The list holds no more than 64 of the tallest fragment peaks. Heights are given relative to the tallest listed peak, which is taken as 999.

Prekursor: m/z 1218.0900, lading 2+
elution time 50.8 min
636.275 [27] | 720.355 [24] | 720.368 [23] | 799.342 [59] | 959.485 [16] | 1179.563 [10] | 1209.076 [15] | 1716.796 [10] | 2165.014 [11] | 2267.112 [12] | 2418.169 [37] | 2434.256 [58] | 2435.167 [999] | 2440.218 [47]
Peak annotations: 636.275 -> y(6) | 799.342 -> y(7) | 720.355 -> b(7) | 1179.563 -> b(11) | 1209.076 -> precursor-H2O++ | 2435.167 -> precursor
Peptide matches:
#1 LGTFVSDPTNFSSALVYTC(+57.02)GGNK | 0.60
Observed mass: 2434.165 Da

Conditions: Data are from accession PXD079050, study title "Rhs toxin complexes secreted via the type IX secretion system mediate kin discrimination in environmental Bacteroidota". The sample was obtained from Chryseobacterium nematophagum. Sample conditions: material: culture supernatant (secreted proteins); time: overnight culture; extract: TCA precipitation. Protease for the digest: trypsin. The mass spectrometer was timsTOF HT.